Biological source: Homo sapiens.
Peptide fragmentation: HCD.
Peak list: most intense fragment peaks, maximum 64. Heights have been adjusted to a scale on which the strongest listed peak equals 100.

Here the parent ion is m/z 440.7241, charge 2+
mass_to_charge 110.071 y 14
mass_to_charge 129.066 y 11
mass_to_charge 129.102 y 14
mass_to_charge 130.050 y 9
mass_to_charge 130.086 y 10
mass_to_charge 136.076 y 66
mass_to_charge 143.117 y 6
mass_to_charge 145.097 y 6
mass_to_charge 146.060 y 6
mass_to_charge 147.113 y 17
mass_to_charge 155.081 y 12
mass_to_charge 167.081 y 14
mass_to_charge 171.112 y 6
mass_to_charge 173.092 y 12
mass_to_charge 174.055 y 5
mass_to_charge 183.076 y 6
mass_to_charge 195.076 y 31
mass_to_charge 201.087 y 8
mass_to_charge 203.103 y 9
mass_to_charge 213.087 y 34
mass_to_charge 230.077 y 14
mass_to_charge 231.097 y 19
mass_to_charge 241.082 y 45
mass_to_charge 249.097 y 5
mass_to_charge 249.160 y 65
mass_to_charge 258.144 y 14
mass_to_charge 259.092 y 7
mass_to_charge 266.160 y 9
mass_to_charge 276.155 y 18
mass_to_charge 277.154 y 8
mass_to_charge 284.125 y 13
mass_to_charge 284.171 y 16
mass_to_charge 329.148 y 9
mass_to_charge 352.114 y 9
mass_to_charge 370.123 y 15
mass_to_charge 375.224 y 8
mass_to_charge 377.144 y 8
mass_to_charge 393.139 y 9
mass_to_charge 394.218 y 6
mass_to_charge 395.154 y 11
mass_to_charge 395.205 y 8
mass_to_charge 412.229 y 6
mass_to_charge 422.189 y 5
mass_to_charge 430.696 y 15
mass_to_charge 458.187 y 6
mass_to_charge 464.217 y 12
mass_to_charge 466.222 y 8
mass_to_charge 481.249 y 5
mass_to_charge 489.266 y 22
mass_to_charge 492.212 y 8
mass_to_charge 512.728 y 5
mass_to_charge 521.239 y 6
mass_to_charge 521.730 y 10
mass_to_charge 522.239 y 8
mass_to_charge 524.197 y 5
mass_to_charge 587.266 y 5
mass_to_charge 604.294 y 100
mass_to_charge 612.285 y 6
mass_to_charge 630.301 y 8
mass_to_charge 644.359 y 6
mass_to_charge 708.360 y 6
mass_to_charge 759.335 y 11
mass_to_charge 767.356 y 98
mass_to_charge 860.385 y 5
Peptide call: LYDNVEK
Confidence: 99%
Other possibilities: none in contention
Theoretical neutral mass: 879.4338 Da
Precursor error: -0.2 ppm
Intensity explained: 50%
Bonds covered: 6 of 6
Source protein: Asparagine synthetase [glutamine-hydrolyzing] (ASNS, P08243)
Organism: Homo sapiens
Precursor neutral mass: 879.434 Da
Fragment assignments:
  129.102 y1-H2O
  130.086 y1-NH3
  136.076 imm Y
  147.113 y1
  230.077 internal-DN
  249.160 a2
  258.144 y2-H2O
  276.155 y2
  277.154 b2
  329.148 internal-DNV
  375.224 y3
  393.139 internal-YDN
  458.187 internal-DNVE
  489.266 y4
  492.212 internal-YDNV
  587.266 y5-NH3
  604.294 y5
  767.356 y6